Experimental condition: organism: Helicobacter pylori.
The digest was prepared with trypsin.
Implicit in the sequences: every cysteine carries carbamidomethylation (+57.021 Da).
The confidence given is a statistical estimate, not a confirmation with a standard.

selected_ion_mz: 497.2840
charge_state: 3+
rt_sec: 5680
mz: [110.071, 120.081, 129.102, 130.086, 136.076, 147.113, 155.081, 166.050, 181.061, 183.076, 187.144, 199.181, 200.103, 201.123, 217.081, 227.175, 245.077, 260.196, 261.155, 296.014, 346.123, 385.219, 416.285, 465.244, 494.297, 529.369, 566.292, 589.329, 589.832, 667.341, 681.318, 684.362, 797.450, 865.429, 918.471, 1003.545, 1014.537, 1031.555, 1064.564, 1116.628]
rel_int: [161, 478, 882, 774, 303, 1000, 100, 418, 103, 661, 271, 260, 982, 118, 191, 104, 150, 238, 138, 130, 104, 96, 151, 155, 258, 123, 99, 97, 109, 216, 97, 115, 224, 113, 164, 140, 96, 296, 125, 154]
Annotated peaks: 147.11 (y1), 260.20 (y2), 494.30 (y4), 1064.56 (y9), 589.33 (y10^2+), 200.10 (b2), 129.10 (y1-H2O), 130.09 (y1-NH3), 183.08 (b2-NH3), 199.18 (int IL-CO), 201.12 (int SI), 227.18 (int IL), 385.22 (int IRD), 120.08 (Imm-F), 589.83 (y10^2+ 13C)
Best match: AQILAIRDDFSIK, probability 99%
Modifications: none
Calculated mass: 1488.8300 Da
Precursor mass error: +0.1 ppm
Share of listed intensity explained: 59%
Organism: Helicobacter pylori
Order not shown by the fragments: A1-Q2, A5-D9, F10-S11